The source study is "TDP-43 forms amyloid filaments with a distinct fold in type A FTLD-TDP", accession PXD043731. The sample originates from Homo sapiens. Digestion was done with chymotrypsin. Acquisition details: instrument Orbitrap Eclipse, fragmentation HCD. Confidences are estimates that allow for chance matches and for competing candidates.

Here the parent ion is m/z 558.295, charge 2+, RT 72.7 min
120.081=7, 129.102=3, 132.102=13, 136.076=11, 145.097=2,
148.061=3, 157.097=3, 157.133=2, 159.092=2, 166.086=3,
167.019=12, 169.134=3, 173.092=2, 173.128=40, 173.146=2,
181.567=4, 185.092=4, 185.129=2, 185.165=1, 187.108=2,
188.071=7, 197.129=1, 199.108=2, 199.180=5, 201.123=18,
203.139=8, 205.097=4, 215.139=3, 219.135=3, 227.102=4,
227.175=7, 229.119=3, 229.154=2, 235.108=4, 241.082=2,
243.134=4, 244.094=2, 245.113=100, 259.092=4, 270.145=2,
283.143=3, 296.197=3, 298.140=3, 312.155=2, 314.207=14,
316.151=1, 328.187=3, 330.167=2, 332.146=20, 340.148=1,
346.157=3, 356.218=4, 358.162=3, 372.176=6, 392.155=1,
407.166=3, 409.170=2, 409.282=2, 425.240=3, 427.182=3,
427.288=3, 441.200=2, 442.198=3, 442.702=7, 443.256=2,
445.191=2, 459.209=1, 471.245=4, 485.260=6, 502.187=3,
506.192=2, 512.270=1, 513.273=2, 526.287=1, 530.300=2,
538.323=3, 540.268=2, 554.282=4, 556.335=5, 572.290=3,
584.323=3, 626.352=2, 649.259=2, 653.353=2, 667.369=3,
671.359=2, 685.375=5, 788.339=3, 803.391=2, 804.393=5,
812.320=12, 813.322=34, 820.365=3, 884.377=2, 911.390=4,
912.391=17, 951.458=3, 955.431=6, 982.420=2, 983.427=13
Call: SILLEEVSPE (99%)
Formula: C49H82N10O19
Monoisotopic mass: 1114.5758 Da
Matched intensity: 44%
Bond coverage: 8 of 9
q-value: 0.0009
From protein: Prosaposin (PSAP, P07602)
Measured neutral mass: 1114.575 Da
Specificity: one end was not made by the enzyme
Ion assignments:
148.06 y1
173.13 a2
201.12 b2
227.10 y2-H2O
245.11 y2
296.20 b3-H2O
298.14 int. EVS-H2O
314.21 b3
316.15 int. EVS
332.15 y3
340.15 int. EEV-H2O
356.22 int. LLE
358.16 int. EEV
372.18 int. LEE
409.28 b4-H2O
427.29 b4
445.19 int. EEVS
471.25 int. LEEV
485.26 int. LLEE
538.32 b5-H2O
556.34 b5
667.37 b6-H2O
685.38 b6